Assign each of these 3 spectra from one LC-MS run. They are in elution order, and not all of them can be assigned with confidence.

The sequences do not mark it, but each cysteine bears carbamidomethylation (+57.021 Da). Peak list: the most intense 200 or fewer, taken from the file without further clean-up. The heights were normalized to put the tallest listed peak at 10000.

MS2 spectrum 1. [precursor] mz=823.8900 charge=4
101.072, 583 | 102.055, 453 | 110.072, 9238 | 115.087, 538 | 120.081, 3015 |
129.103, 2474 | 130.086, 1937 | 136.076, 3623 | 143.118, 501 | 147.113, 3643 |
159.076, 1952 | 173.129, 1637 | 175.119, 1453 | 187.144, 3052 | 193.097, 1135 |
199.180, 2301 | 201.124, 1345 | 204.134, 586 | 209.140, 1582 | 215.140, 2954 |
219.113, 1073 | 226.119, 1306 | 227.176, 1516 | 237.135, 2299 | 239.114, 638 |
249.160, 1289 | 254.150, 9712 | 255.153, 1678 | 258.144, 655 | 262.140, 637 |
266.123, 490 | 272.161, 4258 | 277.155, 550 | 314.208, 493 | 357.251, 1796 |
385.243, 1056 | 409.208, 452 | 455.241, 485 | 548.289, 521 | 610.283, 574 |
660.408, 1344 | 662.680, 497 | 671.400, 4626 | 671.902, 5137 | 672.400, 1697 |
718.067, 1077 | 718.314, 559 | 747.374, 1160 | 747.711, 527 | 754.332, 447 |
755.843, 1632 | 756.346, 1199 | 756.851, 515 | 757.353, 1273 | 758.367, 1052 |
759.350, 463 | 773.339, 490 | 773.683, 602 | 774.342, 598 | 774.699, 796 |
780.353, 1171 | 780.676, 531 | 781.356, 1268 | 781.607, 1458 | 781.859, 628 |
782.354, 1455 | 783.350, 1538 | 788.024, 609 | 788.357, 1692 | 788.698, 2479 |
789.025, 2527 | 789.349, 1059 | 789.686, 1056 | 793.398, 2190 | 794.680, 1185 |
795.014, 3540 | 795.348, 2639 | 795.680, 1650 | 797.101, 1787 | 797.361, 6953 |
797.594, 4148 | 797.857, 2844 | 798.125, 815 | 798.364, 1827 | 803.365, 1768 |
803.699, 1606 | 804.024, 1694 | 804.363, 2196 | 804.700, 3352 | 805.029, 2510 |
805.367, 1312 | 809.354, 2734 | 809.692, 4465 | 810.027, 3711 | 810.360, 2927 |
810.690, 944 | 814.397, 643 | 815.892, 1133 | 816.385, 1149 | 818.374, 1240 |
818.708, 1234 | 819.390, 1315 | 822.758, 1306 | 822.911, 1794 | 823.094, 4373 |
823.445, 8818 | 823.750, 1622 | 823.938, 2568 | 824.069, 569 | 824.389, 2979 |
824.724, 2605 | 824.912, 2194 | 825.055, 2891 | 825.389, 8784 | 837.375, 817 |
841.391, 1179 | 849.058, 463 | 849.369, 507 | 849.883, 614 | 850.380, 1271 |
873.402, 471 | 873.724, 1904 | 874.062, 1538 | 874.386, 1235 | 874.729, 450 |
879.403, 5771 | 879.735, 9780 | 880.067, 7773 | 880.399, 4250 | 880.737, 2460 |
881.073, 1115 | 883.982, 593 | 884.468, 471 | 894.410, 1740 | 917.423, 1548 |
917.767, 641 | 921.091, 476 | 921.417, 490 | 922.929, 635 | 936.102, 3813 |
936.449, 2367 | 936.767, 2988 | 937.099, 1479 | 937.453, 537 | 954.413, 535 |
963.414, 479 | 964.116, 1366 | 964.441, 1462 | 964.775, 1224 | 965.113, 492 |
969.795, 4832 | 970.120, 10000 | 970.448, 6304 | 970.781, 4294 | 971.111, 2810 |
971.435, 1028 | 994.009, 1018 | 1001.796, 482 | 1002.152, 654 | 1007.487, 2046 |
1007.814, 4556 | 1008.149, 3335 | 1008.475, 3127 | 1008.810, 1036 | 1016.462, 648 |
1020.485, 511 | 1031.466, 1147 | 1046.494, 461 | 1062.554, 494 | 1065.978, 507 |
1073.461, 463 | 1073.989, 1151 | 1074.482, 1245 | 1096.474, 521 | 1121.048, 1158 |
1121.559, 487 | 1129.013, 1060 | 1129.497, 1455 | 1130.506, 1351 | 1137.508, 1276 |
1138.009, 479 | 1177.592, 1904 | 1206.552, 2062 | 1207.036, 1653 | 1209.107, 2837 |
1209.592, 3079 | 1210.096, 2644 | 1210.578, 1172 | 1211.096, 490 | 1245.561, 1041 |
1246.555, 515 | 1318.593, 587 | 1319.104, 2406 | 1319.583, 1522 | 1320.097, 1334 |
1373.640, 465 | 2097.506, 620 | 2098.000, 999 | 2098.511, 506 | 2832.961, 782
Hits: {"ASLLTGLPQHQN(deam)GMYGLHQDVHHFNSFDK": "low, 55%", "ASLLTGLPQHQNGMYGLHQDVHHFNSFDK at M+1": "very low, 15%", "ASLLTGLPQ(deam)HQNGMYGLHQDVHHFNSFDK": "very low, 10%"}
Precursor neutral mass: 3291.531 Da
Fragment annotation under the best match:
970.12  y25+++
254.15  b3-H2O+
110.07  imm(H)
970.45  y25+++ 13C
1007.81  y26+++
970.78  y25+++ 13C2
272.16  b3+
147.11  y1+
136.08  imm(Y)
1008.15  y26+++ 13C
1008.48  y26+++ 13C2
120.08  imm(F)
971.11  y25+++ 13C3
129.10  y1-H2O+
1319.10  y22++
936.45  y24+++
1206.55  y20++
159.08  b2+
130.09  y1-NH3+
357.25  a4+
894.41  y7+
255.15  b3-H2O+ 13C
755.84  y12++
917.42  y23+++
1129.50  y19-NH3++
819.39  parent-H2O++++
757.35  y6+
1074.48  y18++ 13C
756.35  y12++ 13C
1073.99  y18++
1031.47  y8+
1129.01  y19-H2O++
385.24  b4+
1245.56  y10+
1008.81  y26+++ 13C3
1016.46  y17++
262.14  y2+
101.07  imm(Q)
610.28  y5+
756.85  y12++ 13C2
1246.56  y10+ 13C
314.21  int SLL
1373.64  y11+
409.21  y3+

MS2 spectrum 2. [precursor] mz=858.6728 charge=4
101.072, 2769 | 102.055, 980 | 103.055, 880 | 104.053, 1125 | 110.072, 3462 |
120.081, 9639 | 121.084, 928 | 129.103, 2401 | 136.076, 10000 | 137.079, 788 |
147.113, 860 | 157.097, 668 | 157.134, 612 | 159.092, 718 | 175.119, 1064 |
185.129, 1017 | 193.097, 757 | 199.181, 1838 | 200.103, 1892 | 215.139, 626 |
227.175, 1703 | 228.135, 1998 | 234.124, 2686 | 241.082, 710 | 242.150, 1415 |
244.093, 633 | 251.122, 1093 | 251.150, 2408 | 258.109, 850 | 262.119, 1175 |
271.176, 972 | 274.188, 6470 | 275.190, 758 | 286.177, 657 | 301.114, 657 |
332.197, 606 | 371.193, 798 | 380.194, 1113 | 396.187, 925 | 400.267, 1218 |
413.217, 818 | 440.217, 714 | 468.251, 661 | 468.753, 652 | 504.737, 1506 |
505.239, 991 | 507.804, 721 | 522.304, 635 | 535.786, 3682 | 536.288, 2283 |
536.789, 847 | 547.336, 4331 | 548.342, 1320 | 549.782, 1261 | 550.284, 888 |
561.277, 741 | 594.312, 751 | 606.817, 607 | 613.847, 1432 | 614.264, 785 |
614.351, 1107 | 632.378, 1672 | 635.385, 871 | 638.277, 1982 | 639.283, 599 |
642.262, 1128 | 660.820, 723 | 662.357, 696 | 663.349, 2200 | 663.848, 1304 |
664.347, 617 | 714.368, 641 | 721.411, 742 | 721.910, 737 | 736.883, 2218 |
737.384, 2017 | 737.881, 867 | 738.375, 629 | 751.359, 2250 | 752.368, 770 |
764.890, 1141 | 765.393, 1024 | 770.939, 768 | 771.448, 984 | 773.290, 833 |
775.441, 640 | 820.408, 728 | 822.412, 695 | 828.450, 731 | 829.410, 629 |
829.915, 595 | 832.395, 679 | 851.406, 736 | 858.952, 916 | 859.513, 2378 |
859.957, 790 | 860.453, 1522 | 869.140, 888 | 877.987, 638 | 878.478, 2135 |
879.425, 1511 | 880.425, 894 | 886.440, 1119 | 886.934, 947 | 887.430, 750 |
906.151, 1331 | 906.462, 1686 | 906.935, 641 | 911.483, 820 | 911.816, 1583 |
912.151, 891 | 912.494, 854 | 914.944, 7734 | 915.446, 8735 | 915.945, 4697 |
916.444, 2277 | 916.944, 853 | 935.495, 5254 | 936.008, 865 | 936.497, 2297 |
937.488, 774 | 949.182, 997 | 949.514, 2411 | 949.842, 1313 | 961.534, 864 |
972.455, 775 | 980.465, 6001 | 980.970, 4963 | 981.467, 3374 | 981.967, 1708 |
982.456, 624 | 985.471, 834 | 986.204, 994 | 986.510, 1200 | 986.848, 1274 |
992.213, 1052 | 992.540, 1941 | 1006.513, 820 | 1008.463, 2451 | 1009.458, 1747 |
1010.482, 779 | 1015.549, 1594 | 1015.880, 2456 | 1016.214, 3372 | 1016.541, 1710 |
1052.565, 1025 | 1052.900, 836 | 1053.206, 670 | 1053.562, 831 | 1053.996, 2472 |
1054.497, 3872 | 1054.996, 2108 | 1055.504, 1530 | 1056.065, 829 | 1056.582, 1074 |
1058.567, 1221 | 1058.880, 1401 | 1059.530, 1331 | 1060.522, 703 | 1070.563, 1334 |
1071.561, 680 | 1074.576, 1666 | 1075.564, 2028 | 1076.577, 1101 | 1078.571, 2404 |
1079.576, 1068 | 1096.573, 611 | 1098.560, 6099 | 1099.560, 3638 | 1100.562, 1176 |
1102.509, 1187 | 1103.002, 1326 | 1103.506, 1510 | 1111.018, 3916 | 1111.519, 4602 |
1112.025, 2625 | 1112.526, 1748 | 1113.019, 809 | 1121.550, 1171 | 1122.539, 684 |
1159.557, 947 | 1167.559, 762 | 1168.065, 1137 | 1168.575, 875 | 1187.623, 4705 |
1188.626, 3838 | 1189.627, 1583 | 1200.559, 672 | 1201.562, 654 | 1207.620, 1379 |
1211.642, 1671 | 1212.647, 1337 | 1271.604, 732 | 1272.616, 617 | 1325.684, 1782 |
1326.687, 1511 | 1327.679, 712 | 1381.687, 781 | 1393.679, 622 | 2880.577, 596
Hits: {"LITHGLGGEGYLNFMGNEFGHPEWLDFPRK": "high, 99%"}
PTMs: none
Calculated mass: 3430.6557 Da
Error: +1.9 ppm
Precursor neutral mass: 3430.662 Da
Fragment annotation:
136.08  imm(Y)
120.08  imm(F)
915.45  y15++ 13C
914.94  y15++
1098.56  b11+
980.47  y16++
935.50  b10+
980.97  y16++ 13C
1187.62  y9+
915.95  y15++ 13C2
1111.52  y18++ 13C
547.34  y4+
1111.02  y18++
1054.50  b20++
1188.63  y9+ 13C
1099.56  b11+ 13C
110.07  imm(H)
981.47  y16++ 13C2
234.12  int NF-CO
1112.03  y18++ 13C2
1054.00  y17++
129.10  y1-H2O+
936.50  b10+ 13C
916.44  y15++ 13C3
736.88  b14++
663.35  b13++
878.48  b9+
1055.00  b20++ 13C
737.38  b14++ 13C
228.14  int LN
199.18  a2+
1325.68  b13+
1112.53  y18++ 13C3
981.97  y16++ 13C3
227.18  b2+
1211.64  b12+
1189.63  y9+ 13C2
1055.50  b20++ 13C2
879.43  b17-NH3++
1326.69  b13+ 13C
1103.51  y18-NH3++ 13C2
1212.65  b12+ 13C
1070.56  a11+
1103.00  y18-NH3++ 13C
548.34  y4+ 13C
663.85  b13++ 13C
549.78  b11++
400.27  y3+
1102.51  y18-NH3++
1100.56  b11+ 13C2
262.12  int NF
764.89  y12++
1168.07  y19++ 13C
104.05  imm(M)
886.44  y14++
765.39  y12++ 13C
102.06  imm(E)
886.93  y14++ 13C
121.08  imm(F) 13C
550.28  b11++ 13C
1168.58  y19++ 13C2
635.39  b6+
737.88  b14++ 13C2
961.53  y7+
147.11  y1+
137.08  imm(Y) 13C
1167.56  y19++
594.31  y9++
887.43  y14++ 13C2
820.41  y13-H2O++
159.09  imm(W)
1327.68  b13+ 13C2
662.36  y5+
1071.56  a11+ 13C
468.25  b10++
301.11  int GNE
468.75  b10++ 13C
775.44  y6+
522.30  b5+
244.09  int NE
829.41  y13++
215.14  int IT
664.35  b13++ 13C2
829.92  y13++ 13C

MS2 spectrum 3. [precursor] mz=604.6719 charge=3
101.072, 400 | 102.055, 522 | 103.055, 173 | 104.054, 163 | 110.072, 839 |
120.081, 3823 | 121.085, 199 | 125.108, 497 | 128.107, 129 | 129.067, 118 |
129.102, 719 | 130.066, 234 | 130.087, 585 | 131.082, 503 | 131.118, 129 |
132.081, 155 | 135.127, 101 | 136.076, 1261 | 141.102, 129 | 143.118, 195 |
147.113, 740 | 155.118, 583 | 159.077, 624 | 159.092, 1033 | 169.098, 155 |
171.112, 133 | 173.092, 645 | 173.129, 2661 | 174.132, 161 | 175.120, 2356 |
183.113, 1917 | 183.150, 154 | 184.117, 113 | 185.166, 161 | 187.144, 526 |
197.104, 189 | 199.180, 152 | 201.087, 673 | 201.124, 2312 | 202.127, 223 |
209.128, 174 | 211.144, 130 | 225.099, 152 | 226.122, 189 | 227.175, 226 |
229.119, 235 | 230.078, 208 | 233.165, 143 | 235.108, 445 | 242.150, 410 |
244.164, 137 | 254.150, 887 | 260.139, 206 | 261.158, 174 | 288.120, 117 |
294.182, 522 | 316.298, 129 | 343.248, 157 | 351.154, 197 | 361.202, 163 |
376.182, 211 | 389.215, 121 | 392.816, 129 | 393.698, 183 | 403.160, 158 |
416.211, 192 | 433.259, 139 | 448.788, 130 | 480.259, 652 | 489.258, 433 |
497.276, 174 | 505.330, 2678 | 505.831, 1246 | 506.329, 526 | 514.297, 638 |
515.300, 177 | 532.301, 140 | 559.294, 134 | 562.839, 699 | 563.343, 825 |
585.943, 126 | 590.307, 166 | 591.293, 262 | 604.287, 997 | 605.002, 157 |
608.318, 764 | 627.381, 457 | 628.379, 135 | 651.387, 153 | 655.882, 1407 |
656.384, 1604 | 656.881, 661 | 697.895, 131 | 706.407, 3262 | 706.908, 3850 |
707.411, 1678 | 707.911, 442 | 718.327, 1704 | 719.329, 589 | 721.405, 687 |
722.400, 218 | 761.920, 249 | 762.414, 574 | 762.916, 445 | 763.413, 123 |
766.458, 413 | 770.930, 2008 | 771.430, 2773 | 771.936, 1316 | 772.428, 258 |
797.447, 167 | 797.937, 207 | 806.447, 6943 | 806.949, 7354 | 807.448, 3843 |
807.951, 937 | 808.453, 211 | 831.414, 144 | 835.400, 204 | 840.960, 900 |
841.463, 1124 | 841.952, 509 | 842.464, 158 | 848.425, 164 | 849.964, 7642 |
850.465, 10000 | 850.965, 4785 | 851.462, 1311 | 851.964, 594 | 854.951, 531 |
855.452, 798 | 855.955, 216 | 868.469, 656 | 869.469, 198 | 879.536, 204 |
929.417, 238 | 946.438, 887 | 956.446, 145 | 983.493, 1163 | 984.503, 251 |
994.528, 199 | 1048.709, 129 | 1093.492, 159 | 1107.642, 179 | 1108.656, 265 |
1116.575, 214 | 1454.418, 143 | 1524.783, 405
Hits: {"LSAETWDLLRLPLER": "high, 99%"}
PTMs: none
Calculated mass: 1810.9941 Da
Error: -0.1 ppm
Precursor neutral mass: 1810.994 Da
Fragment annotation:
850.47  y14++ 13C
849.96  y14++
806.95  y13++ 13C
806.45  y13++
850.97  y14++ 13C2
706.91  y11++ 13C
807.45  y13++ 13C2
706.41  y11++
771.43  y12++ 13C
505.33  y8++
173.13  a2+
175.12  y1+
201.12  b2+
770.93  y12++
183.11  b2-H2O+
707.41  y11++ 13C2
656.38  y10++ 13C
655.88  y10++
771.94  y12++ 13C2
851.46  y14++ 13C3
505.83  y8++ 13C
841.46  y14-H2O++ 13C
159.09  imm(W)
807.95  y13++ 13C3
840.96  y14-H2O++
254.15  b3-H2O+
563.34  y9++ 13C
562.84  y9++
201.09  int AE
656.88  y10++ 13C2
173.09  int AE-CO
514.30  y4+
159.08  int SA
762.41  y12-NH3++
506.33  y8++ 13C2
102.06  imm(E)
131.08  int SA-CO
627.38  y5+
762.92  y12-NH3++ 13C
707.91  y11++ 13C3
766.46  y6-NH3+
761.92  y12-H2O++
229.12  int DL
227.18  int LL
202.13  b2+ 13C
797.94  y13-NH3++
879.54  y7-NH3+
1107.64  y9-NH3+
515.30  y4+ 13C
209.13  y3++
497.28  y4-NH3+
797.45  y13-H2O++
174.13  a2+ 13C
403.16  int TWD
183.15  int LP-CO
199.18  int LL-CO
244.16  a3+
697.90  y11-NH3++
448.79  y7++
211.14  int LP
763.41  y12-NH3++ 13C2
288.12  int SAE
184.12  b2-H2O+ 13C

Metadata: The sample was prepared from Homo sapiens. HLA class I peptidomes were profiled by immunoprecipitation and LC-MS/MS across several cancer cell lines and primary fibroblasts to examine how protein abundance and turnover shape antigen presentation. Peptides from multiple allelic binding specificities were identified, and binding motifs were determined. Fragment ions were generated by HCD.